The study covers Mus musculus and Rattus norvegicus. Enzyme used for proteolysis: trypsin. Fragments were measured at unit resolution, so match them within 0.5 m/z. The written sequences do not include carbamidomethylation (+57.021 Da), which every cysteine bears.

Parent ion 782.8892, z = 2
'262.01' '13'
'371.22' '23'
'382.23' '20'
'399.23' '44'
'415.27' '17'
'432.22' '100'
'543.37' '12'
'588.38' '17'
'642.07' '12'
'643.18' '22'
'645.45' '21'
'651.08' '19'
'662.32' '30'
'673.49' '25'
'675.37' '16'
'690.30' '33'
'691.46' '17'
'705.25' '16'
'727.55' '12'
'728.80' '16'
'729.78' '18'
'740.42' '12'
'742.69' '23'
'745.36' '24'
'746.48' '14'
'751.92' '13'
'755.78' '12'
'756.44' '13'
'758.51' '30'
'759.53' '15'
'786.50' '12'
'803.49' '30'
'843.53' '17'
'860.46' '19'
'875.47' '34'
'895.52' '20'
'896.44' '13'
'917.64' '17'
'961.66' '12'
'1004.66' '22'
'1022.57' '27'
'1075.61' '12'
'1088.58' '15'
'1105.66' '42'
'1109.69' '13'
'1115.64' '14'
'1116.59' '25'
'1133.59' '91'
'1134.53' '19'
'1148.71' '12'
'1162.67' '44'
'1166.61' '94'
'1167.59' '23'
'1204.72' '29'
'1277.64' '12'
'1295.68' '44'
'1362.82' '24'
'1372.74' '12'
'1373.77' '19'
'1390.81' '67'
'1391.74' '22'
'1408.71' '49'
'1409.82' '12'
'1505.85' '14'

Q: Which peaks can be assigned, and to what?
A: 371.22 a3, 382.23 b3-NH3, 399.23 b3, 415.27 y4-NH3, 432.22 y4, 543.37 b5, 662.32 a6, 690.30 b6, 691.46 b6 iso1, 705.25 y7 or y14++, 745.36 y8-NH3, 746.48 y8-NH3 iso1, 786.50 b7-NH3, 803.49 b7, 843.53 b8-NH3, 860.46 b8, 875.47 y9, 917.64 b9, 1004.66 b10, 1022.57 y10, 1109.69 y11, 1115.64 b11-H2O, 1116.59 b11-NH3, 1133.59 b11, 1134.53 b11 iso1, 1166.61 y12, 1167.59 y12 iso1, 1204.72 b12, 1277.64 y13-H2O, 1295.68 y13, 1372.74 b14-H2O, 1373.77 b14-NH3, 1390.81 b14, 1408.71 y14, 1409.82 y14 iso1

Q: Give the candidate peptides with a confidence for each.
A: RLEGSFLGGSEAGER - near certain, 99%

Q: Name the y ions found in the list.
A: y4, y9, y10, y11, y12, y13 and y14.